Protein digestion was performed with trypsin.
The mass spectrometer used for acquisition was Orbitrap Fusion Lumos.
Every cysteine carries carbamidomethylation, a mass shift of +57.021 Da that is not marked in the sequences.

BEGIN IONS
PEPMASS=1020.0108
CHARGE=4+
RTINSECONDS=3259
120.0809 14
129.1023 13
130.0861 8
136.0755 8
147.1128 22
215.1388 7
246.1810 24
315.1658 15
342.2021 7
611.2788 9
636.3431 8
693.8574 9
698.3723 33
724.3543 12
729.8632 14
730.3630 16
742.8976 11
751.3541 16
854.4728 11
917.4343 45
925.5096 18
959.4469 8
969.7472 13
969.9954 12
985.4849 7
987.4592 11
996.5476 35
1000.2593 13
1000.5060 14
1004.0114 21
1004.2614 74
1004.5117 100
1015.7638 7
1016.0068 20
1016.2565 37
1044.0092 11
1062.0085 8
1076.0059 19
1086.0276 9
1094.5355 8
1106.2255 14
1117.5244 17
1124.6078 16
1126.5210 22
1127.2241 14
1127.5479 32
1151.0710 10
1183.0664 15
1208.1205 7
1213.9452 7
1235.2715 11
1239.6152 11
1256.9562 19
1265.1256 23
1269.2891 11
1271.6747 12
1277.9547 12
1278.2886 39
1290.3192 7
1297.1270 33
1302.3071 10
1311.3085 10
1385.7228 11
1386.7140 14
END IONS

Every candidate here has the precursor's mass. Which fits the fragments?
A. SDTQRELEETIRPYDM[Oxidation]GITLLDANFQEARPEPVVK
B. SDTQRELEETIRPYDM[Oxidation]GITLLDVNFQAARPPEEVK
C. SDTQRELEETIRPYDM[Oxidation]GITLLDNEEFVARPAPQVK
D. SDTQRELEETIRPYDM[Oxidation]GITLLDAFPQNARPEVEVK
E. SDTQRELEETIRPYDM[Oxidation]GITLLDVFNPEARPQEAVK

SDTQRELEETIRPYDM[Oxidation]GITLLDVNFQAARPPEEVK (B). Matching b and y ions: 14 for A, 22 for B, 14 for C, 13 for D and 15 for E.

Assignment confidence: 0.99
Fragment annotation:
y1 147.1128
y2 246.1810
y6 698.3723
y7 854.4728
y8 925.5096
y9 996.5476
y10 1124.6078
y11 1271.6747
y11++ 636.3431
y12 1385.7228
y13++ 742.8976
b8 959.4469
b12++ 729.8632
b15++ 917.4343
b18++ 1076.0059
b19++ 1126.5210
b19+++ 751.3541
b20++ 1183.0664
b21++ 1239.6152
b22++ 1297.1270
b29+++ 1127.2241
b33+++ 1277.9547
y1-H2O 129.1023
y1-NH3 130.0861
b19-H2O++ 1117.5244
parent-CH4SO++++ 1004.0114
parent-NH3++++ 1015.7638
internal-TI 215.1388
internal-LLD 342.2021
imm F 120.0809
imm Y 136.0755
b12++ isotope 730.3630
parent-CH4SO++++ isotope 1004.2614
parent-CH4SO++++ 2nd isotope 1004.5117
parent-NH3++++ isotope 1016.0068
parent-NH3++++ 2nd isotope 1016.2565
b33+++ isotope 1278.2886